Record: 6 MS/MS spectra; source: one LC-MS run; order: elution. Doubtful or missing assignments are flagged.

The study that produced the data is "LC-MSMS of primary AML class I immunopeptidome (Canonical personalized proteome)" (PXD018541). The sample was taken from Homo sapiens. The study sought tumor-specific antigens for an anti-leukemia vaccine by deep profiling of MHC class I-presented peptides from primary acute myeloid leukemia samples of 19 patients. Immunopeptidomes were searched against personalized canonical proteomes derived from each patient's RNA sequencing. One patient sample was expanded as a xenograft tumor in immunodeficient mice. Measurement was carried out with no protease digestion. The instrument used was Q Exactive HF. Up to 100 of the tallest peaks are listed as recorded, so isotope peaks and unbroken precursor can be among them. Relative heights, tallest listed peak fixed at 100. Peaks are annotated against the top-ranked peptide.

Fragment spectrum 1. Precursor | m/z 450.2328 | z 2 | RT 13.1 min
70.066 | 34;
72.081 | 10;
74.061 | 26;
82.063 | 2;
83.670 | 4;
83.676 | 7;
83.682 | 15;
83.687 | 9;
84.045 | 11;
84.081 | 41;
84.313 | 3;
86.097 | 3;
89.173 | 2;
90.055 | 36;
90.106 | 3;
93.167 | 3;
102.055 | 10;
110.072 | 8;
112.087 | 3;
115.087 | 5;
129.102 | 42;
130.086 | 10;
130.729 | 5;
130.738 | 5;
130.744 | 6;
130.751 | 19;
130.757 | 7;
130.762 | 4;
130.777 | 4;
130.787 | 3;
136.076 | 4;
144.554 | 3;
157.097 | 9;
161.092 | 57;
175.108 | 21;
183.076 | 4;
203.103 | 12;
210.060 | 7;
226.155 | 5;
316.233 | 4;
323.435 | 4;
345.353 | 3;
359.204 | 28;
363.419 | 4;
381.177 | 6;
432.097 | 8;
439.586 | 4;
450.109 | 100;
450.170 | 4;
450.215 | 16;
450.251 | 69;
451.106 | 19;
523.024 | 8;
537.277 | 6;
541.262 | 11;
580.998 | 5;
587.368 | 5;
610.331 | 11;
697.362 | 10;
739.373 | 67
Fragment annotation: y(1) at 90.055, y(2) at 161.092, y(6) at 541.262, y(7) at 697.362, b(2) at 203.103, b(3) at 359.204, b(6) at 610.331, b(7) at 739.373, a(1) at 74.061, a(2) at 175.108, int. PPGE at 381.177, immonium P at 70.066, immonium E-H2O at 84.045, immonium E at 102.055, immonium R-NH3 at 112.087
Shortlist:
1. TTRPPGEAA | 99%
Elemental formula: C37H62N12O14; Mass error: +0.2 ppm; Cleavages seen: 5 of 8

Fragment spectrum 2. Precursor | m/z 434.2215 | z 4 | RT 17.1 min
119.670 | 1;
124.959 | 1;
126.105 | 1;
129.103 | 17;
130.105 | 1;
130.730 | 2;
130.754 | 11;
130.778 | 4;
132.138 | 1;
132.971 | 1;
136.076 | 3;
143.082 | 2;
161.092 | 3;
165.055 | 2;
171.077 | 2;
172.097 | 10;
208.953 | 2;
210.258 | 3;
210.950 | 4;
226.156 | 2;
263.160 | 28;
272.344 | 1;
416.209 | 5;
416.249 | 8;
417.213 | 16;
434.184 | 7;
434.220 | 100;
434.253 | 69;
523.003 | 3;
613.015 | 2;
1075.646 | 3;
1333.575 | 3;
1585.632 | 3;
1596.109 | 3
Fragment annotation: b(2)^2+ at 129.103, precursor^4+ at 434.220
Shortlist:
1. KKEEEQKWKWWE | 60%

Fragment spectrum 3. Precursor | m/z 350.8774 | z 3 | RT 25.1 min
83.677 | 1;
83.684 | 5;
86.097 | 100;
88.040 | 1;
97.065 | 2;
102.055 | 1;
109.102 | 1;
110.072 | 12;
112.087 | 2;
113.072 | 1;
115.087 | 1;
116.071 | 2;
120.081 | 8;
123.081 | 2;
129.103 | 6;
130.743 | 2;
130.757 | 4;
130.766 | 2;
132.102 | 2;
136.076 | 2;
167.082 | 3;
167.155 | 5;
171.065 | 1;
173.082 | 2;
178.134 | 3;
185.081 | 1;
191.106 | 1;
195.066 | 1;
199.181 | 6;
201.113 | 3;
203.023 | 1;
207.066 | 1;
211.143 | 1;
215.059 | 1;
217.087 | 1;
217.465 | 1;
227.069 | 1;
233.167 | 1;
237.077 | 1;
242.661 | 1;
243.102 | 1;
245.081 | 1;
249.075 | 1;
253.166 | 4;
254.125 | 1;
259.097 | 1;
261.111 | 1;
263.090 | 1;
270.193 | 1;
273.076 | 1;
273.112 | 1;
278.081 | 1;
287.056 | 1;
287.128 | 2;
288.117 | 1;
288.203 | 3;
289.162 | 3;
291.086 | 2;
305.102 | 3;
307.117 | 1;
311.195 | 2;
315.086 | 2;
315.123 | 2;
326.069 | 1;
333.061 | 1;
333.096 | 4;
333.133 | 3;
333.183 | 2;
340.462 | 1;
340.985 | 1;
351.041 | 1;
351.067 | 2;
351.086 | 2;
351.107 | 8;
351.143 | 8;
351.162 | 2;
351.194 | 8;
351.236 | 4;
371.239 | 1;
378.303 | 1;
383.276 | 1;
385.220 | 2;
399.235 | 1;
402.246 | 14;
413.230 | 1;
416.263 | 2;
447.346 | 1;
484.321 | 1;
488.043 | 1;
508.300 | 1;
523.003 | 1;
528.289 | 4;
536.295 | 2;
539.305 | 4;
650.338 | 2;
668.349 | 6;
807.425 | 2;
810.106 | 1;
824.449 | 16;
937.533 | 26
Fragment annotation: y(1) at 132.102, y(2) at 288.203, y(3) at 402.246, y(4) at 539.305, y(5) at 668.349, y(6) at 824.449, y(7) at 937.533, b(3) at 383.276, y(2)-H2O at 270.193, y(3)-NH3 at 385.220, y(5)-H2O at 650.338, y(6)-NH3 at 807.425, a(2) at 199.181, int. LRE at 399.235, int. LREH at 536.295, immonium L/I at 86.097, immonium E at 102.055, immonium H at 110.072, immonium R-NH3 at 112.087
Shortlist:
1. LLREHNRL | 99%
Elemental formula: C45H79N17O12; Mass error: +0.9 ppm; Cleavages seen: 7 of 7

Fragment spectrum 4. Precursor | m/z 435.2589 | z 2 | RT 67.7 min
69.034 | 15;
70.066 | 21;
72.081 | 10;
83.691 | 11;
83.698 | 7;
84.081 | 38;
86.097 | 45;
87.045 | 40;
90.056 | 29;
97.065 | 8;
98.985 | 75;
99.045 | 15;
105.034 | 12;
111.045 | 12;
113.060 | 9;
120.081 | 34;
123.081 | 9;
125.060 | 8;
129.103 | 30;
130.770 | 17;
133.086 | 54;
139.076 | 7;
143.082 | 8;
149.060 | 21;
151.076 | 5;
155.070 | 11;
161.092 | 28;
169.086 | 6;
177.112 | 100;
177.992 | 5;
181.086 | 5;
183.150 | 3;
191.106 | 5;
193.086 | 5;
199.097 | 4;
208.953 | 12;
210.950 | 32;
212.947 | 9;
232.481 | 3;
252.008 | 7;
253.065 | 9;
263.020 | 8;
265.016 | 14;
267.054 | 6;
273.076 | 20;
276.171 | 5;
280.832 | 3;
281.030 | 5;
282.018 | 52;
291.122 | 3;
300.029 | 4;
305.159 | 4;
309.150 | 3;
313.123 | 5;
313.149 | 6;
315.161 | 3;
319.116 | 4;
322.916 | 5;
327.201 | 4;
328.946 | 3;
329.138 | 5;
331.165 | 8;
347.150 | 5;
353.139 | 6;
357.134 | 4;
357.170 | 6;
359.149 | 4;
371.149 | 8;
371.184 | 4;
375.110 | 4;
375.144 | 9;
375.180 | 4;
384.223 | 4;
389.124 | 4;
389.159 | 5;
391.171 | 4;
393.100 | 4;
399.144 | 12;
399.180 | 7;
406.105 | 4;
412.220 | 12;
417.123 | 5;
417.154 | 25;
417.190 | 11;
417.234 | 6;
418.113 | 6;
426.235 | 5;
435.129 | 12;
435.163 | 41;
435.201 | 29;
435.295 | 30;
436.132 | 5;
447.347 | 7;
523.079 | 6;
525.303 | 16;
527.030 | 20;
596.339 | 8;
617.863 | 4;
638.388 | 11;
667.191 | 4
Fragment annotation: y(1) at 90.056, y(2) at 161.092, b(4) at 412.220, b(5) at 525.303, b(6) at 596.339, y(2)-H2O at 143.082, y(4)-H2O at 327.201, a(4) at 384.223, immonium P at 70.066, immonium K-NH3 at 84.081, immonium L/I at 86.097
Shortlist:
1. KADPLALAA | 80%
2. NPSLILAAA | 10%
More than one sequence is compatible with the scan.

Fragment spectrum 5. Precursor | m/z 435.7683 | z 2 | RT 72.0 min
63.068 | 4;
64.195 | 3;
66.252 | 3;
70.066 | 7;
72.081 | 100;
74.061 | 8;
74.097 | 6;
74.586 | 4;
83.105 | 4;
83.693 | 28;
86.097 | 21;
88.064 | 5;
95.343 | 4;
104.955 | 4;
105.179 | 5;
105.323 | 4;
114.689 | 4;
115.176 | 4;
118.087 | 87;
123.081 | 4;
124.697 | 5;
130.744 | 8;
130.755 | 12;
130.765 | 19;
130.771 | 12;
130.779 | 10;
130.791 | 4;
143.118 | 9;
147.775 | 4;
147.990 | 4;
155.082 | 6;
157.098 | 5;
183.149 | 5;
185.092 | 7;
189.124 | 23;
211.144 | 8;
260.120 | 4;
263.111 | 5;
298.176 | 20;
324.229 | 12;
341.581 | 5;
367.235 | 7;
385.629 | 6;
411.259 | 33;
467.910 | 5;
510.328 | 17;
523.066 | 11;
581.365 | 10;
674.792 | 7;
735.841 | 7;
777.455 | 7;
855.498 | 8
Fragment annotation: y(1) at 118.087, y(2) at 189.124, b(2) at 185.092, b(3) at 298.176, b(4) at 411.259, b(5) at 510.328, b(6) at 581.365, a(2) at 157.098, int. PI-CO at 183.149, int. PI at 211.144, int. PIL at 324.229, immonium P at 70.066, immonium V at 72.081, immonium T at 74.061, immonium L/I at 86.097
Shortlist:
1. SPILVATAV | 99%
Elemental formula: C40H71N9O12; Mass error: -0.2 ppm; Cleavages seen: 7 of 8

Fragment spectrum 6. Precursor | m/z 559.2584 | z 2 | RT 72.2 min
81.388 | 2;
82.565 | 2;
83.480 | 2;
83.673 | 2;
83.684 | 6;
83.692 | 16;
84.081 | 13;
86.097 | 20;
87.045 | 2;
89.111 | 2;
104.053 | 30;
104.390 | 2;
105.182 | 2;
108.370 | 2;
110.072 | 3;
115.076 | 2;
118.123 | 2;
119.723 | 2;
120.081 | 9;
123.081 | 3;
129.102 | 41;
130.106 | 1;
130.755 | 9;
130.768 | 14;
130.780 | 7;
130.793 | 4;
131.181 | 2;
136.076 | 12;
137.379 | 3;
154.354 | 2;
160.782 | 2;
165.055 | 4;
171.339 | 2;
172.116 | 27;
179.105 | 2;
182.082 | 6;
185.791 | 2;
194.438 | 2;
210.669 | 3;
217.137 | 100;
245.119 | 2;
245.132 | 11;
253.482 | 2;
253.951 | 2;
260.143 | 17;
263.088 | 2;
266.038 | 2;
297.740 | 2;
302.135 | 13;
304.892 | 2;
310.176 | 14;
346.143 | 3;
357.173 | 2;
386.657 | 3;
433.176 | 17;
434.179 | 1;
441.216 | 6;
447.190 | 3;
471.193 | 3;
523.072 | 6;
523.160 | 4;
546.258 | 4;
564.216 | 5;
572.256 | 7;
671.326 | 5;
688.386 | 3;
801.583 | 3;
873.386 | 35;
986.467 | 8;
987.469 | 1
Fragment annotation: y(1) at 182.082, y(2) at 310.176, y(3) at 441.216, y(4) at 572.256, y(5) at 671.326, y(7) at 873.386, y(8) at 986.467, b(2) at 245.132, b(4) at 447.190, b(5) at 546.258, a(2) at 217.137, int. MK at 260.143, int. MM at 263.088, int. SDV at 302.135, int. DVM at 346.143, int. SDVM at 433.176, immonium K-NH3 at 84.081, immonium L/I at 86.097, immonium M at 104.053, immonium Y at 136.076, int. SDVM isotope at 434.179, y(8) isotope at 987.469
Shortlist:
1. MISDVMMKY | 99%
Elemental formula: C48H80N10O14S3; Mass error: +0.4 ppm; Cleavages seen: 7 of 8